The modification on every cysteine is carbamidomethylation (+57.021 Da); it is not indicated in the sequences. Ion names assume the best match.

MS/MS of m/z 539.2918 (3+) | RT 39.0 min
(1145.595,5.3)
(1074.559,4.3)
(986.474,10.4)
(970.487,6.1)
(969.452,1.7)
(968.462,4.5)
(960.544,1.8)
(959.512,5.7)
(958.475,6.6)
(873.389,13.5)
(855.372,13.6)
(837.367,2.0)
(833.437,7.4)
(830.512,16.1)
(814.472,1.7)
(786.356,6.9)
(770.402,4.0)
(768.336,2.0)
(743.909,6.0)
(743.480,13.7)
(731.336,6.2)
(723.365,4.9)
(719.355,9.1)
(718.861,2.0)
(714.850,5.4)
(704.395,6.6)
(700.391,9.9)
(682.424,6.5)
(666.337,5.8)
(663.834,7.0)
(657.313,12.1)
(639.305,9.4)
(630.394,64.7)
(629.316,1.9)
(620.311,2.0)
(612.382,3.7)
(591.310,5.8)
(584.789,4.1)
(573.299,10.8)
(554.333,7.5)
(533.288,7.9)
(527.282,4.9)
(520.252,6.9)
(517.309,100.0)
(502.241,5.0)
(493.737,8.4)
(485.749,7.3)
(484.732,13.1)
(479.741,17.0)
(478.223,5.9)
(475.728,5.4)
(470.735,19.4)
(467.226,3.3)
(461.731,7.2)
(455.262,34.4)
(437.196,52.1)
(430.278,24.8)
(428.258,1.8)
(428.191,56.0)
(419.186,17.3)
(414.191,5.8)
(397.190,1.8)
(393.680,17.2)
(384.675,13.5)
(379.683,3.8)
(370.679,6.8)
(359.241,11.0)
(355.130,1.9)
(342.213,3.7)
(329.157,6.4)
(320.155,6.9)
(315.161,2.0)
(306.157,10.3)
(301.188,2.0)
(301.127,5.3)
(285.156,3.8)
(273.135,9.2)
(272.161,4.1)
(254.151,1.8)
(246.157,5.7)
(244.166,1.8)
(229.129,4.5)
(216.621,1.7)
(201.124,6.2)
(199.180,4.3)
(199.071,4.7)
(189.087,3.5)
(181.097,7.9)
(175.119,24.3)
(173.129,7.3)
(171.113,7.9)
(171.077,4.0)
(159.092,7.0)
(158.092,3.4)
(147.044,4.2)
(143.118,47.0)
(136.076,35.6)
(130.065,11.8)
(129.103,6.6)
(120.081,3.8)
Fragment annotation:
mz,ion
120.081,F immonium
158.092,y1-NH3
173.129,internal-SI-CO
175.119,y1
189.087,a2
199.071,b2-H2O
201.124,internal-SI
229.129,y2-NH3
246.157,y2
254.151,internal-LSA-H2O
272.161,internal-LSA
320.155,b5-H2O 2+
329.157,b5 2+
342.213,y3-NH3
359.241,y3
384.675,b6-H2O 2+
393.680,b6 2+
428.191,b7-H2O 2+
430.278,y4
437.196,b7 2+
467.226,internal-HESI
484.732,b8-H2O 2+
493.737,b8 2+
502.241,b4-H2O
517.309,y5
520.252,b4
533.288,p-H2O 3+
584.789,b10-H2O 2+
612.382,y6-H2O
620.311,b11-H2O 2+
629.316,b11 2+
630.394,y6
639.305,b5-H2O
657.313,b5
700.391,y12 2+
743.480,y7
743.909,y13 2+
768.336,b6-H2O
786.356,b6
830.512,y8
855.372,b7-H2O
873.389,b7
958.475,a8
968.462,b8-H2O
969.452,b8-NH3
986.474,b8
Best candidate: ESFRHESILSALAR
P(correct): 0.99
Error: +3.6 ppm
Share of listed intensity explained: 59%
Cleavages seen: 12 of 13
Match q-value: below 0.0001
Source protein: 3-dehydroquinate dehydratase (aroD, Q0RS87)
Location: 86-99
Taxon: Frankia alni
Neutral mass: 1614.854 Da
Likely interfering peptide: GINWADNYKVPGGPK, 3+, precursor 539.28. Ions: b2 171.113, y2 244.166, b3 285.156, y3 301.188, y5 455.262, y6 554.333, y7 682.424, y10 1074.559, y11 1145.595

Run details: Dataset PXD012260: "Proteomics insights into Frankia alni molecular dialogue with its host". The biological material was derived from Frankia alni ACN14a. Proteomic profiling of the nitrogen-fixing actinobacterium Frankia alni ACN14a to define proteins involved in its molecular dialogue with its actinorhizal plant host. Experimental condition: strain: ACN14a. Proteins were digested with trypsin. Instrument = Q Exactive.